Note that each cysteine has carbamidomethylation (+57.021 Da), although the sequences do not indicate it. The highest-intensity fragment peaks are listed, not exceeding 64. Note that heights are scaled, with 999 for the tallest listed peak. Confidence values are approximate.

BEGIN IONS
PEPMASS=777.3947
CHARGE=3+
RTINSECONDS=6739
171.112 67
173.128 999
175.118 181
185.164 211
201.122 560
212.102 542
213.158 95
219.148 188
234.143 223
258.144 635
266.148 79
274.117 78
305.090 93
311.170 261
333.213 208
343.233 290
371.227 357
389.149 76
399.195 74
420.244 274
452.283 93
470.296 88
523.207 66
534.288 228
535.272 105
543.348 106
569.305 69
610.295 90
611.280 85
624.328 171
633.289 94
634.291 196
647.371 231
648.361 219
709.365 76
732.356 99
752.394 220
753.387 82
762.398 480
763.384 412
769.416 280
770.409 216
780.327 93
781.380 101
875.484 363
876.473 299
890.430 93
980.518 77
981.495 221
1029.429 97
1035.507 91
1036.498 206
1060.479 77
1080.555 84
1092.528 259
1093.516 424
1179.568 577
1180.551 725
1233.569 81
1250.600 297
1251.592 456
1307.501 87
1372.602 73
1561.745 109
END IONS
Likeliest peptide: TVGIVGNQPN(+0.98)VASGCLDINSSVK
Confidence in the match: 90%
Calculated mass: 2329.1584 Da; Error: +1.7 ppm; Share of listed intensity explained: 56%; Bond coverage: 16 of 22; Organism: Mus musculus; Order not fixed by the main ion series: T1-V2, G6-Q8, P9-N10, S21-K23
Assigned peaks: 171.112 int. GI, 173.128 a2, 185.164 int. IV-CO, 201.122 b2, 213.158 int. IV, 258.144 b3, 305.090 int. SGC, 333.213 y3, 343.233 a4, 371.227 b4, 389.149 int. CLD, 399.195 int. VGNQ, 420.244 y4, 452.283 b5-H2O, 470.296 b5, 534.288 y5, 624.328 b7-NH3, 647.371 y6, 752.394 b8-NH3, 762.398 y7, 769.416 b8, 781.380 y15^2+, 875.484 y8, 981.495 b10, 1035.507 y9, 1080.555 b11, 1092.528 y10, 1179.568 y11, 1233.569 y12-NH3, 1250.600 y12, 1561.745 y15

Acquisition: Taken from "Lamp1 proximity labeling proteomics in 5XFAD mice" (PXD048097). Organism of origin: Mus musculus. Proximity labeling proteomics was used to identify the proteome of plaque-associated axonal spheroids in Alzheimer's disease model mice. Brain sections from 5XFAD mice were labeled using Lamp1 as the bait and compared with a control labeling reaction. Digestion: trypsin. Acquisition: HCD on Q Exactive.